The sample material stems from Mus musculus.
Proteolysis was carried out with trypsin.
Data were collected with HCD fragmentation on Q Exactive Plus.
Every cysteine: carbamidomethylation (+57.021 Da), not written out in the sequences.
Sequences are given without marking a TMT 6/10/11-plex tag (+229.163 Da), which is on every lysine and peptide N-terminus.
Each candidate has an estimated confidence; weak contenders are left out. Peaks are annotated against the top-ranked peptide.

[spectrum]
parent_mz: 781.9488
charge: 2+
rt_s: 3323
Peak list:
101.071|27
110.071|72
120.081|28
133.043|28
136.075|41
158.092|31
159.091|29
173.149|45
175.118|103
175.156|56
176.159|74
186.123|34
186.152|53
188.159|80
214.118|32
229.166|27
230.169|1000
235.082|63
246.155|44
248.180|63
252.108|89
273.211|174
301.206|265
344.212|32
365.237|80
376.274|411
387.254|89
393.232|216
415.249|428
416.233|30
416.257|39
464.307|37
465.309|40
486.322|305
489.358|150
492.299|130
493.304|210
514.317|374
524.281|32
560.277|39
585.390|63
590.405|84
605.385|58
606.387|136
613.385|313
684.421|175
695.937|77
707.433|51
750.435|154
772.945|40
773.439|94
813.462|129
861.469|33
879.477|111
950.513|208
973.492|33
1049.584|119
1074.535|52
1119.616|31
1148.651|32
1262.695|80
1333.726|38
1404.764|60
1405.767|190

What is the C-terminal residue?
Lysine [K].

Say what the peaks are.
m/z 133.043: imm. C(cam)
m/z 186.123: internal-NV-CO
m/z 214.118: internal-NV
m/z 230.169: tag ion
m/z 273.211: a1
m/z 301.206: b1
m/z 376.274: y1
m/z 387.254: a2
m/z 415.249: b2
m/z 486.322: a3
m/z 489.358: y2
m/z 514.317: b3
m/z 585.390: a4
m/z 590.405: y3
m/z 613.385: b4
m/z 684.421: b5
m/z 750.435: y4
m/z 772.945: parent-H2O++
m/z 773.439: parent-NH3++
m/z 813.462: b6
m/z 861.469: y5-H2O
m/z 879.477: y5
m/z 950.513: y6
m/z 973.492: b7
m/z 1049.584: y7
m/z 1074.535: b8
m/z 1148.651: y8
m/z 1262.695: y9

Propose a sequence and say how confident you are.
ANVVAECTLK
Conf.: firm

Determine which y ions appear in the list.
y1, y2, y3, y4, y5, y6, y7, y8 and y9.

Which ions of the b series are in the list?
b1, b2, b3, b4, b5, b6, b7 and b8.

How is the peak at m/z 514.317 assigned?
m/z 514.317 is b3: the first 3 residues (ANV), charge 1+.

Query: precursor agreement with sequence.
Error in ppm: -4.7 (calculated m/z 781.9525).